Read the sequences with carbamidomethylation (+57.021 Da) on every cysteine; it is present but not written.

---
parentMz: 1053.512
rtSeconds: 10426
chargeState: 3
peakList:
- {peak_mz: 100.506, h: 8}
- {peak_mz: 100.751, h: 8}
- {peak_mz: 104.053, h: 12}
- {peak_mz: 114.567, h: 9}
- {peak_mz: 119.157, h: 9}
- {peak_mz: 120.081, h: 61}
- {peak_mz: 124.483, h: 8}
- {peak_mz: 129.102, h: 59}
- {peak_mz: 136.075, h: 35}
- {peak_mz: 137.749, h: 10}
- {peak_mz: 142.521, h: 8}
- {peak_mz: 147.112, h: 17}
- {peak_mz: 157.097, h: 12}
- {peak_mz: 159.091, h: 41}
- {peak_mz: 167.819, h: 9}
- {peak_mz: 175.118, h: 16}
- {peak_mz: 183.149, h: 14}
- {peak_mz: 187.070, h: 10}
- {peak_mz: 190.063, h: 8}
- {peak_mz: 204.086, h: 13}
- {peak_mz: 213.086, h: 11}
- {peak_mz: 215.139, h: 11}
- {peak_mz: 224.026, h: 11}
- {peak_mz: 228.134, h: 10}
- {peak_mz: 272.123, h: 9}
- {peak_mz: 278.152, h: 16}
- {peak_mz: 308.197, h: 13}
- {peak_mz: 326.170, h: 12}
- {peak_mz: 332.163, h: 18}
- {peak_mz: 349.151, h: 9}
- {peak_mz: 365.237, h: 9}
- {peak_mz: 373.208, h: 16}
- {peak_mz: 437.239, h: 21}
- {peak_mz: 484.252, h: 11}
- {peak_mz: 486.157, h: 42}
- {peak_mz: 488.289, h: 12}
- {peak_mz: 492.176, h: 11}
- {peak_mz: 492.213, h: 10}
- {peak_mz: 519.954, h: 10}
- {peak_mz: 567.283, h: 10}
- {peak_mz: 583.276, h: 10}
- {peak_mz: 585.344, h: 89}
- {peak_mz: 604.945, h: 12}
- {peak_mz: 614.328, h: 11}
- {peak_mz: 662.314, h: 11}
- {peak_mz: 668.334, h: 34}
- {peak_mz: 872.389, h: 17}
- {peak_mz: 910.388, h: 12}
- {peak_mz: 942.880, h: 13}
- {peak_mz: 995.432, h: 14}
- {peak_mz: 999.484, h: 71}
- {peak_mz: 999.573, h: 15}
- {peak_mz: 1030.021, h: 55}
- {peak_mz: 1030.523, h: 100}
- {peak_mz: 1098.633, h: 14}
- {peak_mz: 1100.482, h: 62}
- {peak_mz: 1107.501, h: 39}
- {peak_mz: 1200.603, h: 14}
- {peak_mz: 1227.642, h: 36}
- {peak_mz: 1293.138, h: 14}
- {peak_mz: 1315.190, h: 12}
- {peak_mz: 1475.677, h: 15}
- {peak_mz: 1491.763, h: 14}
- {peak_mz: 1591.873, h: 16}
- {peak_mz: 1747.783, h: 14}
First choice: IPDWCSLNNPPLEMMFDVGKTQPPLMK
Match confidence: probable
Monoisotopic mass: 3157.5109 Da; Share of listed intensity explained: 49%; Bond coverage: 11 of 26; Protein match: Actin-related protein 10 (ACTR10, Q9NZ32); Protein's organism: Homo sapiens; Residues whose order the peaks leave open: I1-D3, W4-S6, P10-M14, M15-D17, G19-Q22, P24-L25
Fragment matches: 147.112 -> y1, 278.152 -> y2, 488.289 -> y4, 585.344 -> y5, 999.573 -> y9, 1098.633 -> y10, 1491.763 -> y13, 1030.021 -> y18(2+), 1200.603 -> y21(2+), 326.170 -> b3, 872.389 -> b7, 1100.482 -> b9, 129.102 -> y1-H2O, 183.149 -> a2, 272.123 -> int DVG, 308.197 -> int PPL, 437.239 -> int PPLE, 104.053 -> M immonium, 120.081 -> F immonium, 159.091 -> W immonium, 1030.523 -> y18(2+) isotope

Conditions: Species: Homo sapiens. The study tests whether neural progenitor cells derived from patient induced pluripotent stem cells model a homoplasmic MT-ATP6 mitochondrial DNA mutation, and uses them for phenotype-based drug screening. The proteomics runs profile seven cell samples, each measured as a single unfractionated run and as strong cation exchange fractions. Recorded for this sample: method: strong cation exchange fractionation; extract: strong cation exchange peptide fraction; fraction: SCX fraction X. Cleavage enzyme: trypsin. Peptides were fragmented with HCD.